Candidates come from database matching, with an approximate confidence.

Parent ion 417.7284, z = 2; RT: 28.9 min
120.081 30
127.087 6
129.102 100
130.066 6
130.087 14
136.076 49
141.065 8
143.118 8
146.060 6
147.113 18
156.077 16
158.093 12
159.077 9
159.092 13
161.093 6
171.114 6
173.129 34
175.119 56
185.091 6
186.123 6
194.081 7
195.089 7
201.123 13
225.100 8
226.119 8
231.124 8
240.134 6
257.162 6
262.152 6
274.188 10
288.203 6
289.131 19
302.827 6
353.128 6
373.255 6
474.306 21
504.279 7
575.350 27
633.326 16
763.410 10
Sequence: AGMTTVVR
Assignment confidence: high
Formula: C34H63N11O11S
Calculated mass: 833.4429 Da
Explained intensity: 24%
Bonds covered: 6 of 7
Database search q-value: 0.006
Neutral mass: 833.442 Da
Assignments:
120.081 30 ?
127.087 6 ?
129.102 100 ?
130.066 6 ?
130.087 14 ?
136.076 49 ?
141.065 8 ?
143.118 8 ?
146.060 6 ?
147.113 18 ?
156.077 16 ?
158.093 12 y1-NH3
159.077 9 ?
159.092 13 ?
161.093 6 ?
171.114 6 ?
173.129 34 ?
175.119 56 y1
185.091 6 ?
186.123 6 ?
194.081 7 ?
195.089 7 ?
201.123 13 ?
225.100 8 ?
226.119 8 ?
231.124 8 ?
240.134 6 ?
257.162 6 y2-NH3
262.152 6 ?
274.188 10 y2
288.203 6 ?
289.131 19 ?
302.827 6 ?
353.128 6 ?
373.255 6 y3
474.306 21 y4
504.279 7 ?
575.350 27 y5
633.326 16 ?
763.410 10 y7

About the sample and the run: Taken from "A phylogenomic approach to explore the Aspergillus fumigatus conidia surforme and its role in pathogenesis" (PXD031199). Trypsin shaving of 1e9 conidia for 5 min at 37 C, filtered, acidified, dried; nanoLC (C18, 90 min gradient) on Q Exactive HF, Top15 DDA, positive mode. Experimental condition: material: conidial surface peptides (trypsin shaving); medium: potato dextrose agar. Digestion was done with trypsin. The measurements were made on Q Exactive HF.